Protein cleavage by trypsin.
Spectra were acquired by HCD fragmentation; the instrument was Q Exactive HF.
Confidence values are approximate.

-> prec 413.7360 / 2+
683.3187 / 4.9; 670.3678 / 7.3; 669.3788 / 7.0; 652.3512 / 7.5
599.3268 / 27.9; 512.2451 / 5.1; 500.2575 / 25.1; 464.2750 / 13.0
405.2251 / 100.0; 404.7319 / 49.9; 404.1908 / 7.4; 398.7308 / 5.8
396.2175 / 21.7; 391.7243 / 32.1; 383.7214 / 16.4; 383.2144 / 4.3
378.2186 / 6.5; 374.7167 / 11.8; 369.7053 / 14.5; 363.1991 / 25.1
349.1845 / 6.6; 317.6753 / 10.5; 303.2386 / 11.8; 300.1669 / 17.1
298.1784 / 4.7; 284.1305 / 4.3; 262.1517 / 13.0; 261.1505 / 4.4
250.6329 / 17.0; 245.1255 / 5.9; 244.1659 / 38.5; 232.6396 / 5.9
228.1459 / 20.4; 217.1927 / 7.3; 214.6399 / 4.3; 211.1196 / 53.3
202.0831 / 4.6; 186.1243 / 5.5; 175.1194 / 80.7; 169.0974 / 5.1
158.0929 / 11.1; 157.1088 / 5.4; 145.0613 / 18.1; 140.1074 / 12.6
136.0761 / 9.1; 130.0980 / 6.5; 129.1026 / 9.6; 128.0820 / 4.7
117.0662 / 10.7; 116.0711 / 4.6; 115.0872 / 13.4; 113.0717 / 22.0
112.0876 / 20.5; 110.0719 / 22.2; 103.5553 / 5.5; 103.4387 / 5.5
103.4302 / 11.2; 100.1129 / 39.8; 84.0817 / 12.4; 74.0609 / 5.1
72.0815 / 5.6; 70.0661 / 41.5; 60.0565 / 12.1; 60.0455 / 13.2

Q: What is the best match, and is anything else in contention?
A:
* ARVHTSR (99%)

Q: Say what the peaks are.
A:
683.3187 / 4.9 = ?; 670.3678 / 7.3 = ?; 669.3788 / 7.0 = ?; 652.3512 / 7.5 = b_6
599.3268 / 27.9 = y_5; 512.2451 / 5.1 = ?; 500.2575 / 25.1 = y_4; 464.2750 / 13.0 = b_4
405.2251 / 100.0 = precursor-17^2+; 404.7319 / 49.9 = precursor-18^2+; 404.1908 / 7.4 = ?; 398.7308 / 5.8 = ?
396.2175 / 21.7 = ?; 391.7243 / 32.1 = ?; 383.7214 / 16.4 = ?; 383.2144 / 4.3 = ?
378.2186 / 6.5 = y_6^2+; 374.7167 / 11.8 = ?; 369.7053 / 14.5 = y_6-17^2+; 363.1991 / 25.1 = y_3
349.1845 / 6.6 = ?; 317.6753 / 10.5 = b_6-18^2+; 303.2386 / 11.8 = ?; 300.1669 / 17.1 = y_5^2+
298.1784 / 4.7 = ?; 284.1305 / 4.3 = ?; 262.1517 / 13.0 = y_2; 261.1505 / 4.4 = ?
250.6329 / 17.0 = y_4^2+; 245.1255 / 5.9 = y_2-17; 244.1659 / 38.5 = ?; 232.6396 / 5.9 = b_4^2+
228.1459 / 20.4 = b_2; 217.1927 / 7.3 = ?; 214.6399 / 4.3 = ?; 211.1196 / 53.3 = b_2-17
202.0831 / 4.6 = ?; 186.1243 / 5.5 = ?; 175.1194 / 80.7 = y_1; 169.0974 / 5.1 = ?
158.0929 / 11.1 = y_1-17; 157.1088 / 5.4 = y_1-18; 145.0613 / 18.1 = ?; 140.1074 / 12.6 = ?
136.0761 / 9.1 = ?; 130.0980 / 6.5 = ?; 129.1026 / 9.6 = ?; 128.0820 / 4.7 = ?
117.0662 / 10.7 = ?; 116.0711 / 4.6 = ?; 115.0872 / 13.4 = ?; 113.0717 / 22.0 = ?
112.0876 / 20.5 = Imm-R-17; 110.0719 / 22.2 = Imm-H; 103.5553 / 5.5 = ?; 103.4387 / 5.5 = ?
103.4302 / 11.2 = ?; 100.1129 / 39.8 = ?; 84.0817 / 12.4 = ?; 74.0609 / 5.1 = Imm-T
72.0815 / 5.6 = Imm-V; 70.0661 / 41.5 = ?; 60.0565 / 12.1 = ?; 60.0455 / 13.2 = Imm-S

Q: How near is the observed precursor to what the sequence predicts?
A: Calc. m/z 413.7357, error +0.6 ppm.

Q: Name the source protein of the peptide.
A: Aspartate--tRNA ligase, cytoplasmic (DARS1, P14868), residues 64 to 70.

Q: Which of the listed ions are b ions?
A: b2, b4 and b6.